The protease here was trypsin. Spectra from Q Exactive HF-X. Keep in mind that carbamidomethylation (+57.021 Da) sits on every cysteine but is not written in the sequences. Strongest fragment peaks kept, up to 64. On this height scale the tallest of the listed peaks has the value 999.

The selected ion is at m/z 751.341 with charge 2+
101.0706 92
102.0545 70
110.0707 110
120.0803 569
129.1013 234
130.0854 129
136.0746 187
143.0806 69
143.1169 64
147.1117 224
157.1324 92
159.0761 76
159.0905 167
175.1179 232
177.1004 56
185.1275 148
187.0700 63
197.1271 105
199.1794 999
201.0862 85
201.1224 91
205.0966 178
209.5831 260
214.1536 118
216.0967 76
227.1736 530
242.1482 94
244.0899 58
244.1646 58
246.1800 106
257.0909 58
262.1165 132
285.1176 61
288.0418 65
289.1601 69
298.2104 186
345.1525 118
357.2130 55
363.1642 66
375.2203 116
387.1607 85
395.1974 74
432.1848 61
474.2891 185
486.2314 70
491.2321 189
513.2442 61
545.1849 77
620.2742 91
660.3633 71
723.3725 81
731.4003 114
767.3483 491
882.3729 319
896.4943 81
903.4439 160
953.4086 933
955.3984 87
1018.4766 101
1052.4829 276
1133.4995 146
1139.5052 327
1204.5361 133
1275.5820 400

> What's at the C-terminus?
Arginine, i.e. R.

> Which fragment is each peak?
y1 = 175.12, y2 = 289.16, y4 = 491.23, y5 = 620.27, y6 = 767.35, y7 = 882.37, y8 = 953.41, y9 = 1052.48, y10 = 1139.51, b2 = 205.10, b3 = 262.12, b4 = 363.16, b4-H2O = 345.15, b5-H2O = 432.18, a2 = 177.10, int(GGT) = 216.10, imm E = 102.05, imm F = 120.08

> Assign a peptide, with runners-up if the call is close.
FGGTSVADFEAMNR - 99%

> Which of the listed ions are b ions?
b2, b3 and b4.